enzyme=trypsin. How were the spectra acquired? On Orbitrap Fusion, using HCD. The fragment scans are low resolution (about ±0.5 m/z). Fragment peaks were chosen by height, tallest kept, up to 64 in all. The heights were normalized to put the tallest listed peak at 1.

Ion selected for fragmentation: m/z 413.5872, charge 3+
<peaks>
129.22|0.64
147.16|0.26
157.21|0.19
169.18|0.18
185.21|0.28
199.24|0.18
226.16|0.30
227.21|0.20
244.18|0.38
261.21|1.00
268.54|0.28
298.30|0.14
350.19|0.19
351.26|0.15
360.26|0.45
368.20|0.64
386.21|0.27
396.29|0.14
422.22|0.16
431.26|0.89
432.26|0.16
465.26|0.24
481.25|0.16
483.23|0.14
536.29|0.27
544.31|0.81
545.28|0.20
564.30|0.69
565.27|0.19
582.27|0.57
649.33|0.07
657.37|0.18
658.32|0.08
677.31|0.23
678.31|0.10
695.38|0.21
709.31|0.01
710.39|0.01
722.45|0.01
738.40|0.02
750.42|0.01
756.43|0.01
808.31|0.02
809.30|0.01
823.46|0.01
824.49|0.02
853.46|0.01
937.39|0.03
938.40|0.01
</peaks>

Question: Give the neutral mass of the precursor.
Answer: M = (m/z − 1.00728) × 3 = 1237.740 Da.

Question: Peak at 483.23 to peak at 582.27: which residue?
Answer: The step is 99.04; valine (V) has residue mass 99.07 and matches it.

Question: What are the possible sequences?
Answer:
* EGKAPVILAVNK - 99%

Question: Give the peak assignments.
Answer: y1 (147.16), y2 (261.21), y3 (360.26), b4-H2O (368.20), b4 (386.21), y4 (431.26), y4 M+1 (432.26), b5-H2O (465.26), b10-NH3++ or b10-H2O++ (481.25), b5 (483.23), y5 (544.31), y5 M+1 (545.28), b6-H2O (564.30), b6-H2O M+1 (565.27), b6 (582.27), y6 (657.37), y6 M+1 (658.32), b7 (695.38), y7 (756.43), b8 (808.31), b8 M+1 (809.30), y8 (853.46)

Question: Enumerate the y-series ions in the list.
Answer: y1, y2, y3, y4, y5, y6, y7 and y8.

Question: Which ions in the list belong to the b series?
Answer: b4, b5, b6, b7 and b8.

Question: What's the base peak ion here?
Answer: m/z 261.21 represents y2, namely the last 2 residues (NK), charge 1+.

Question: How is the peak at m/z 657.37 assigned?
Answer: m/z 657.37 is identified as y6, representing the last 6 residues (ILAVNK), charge 1+.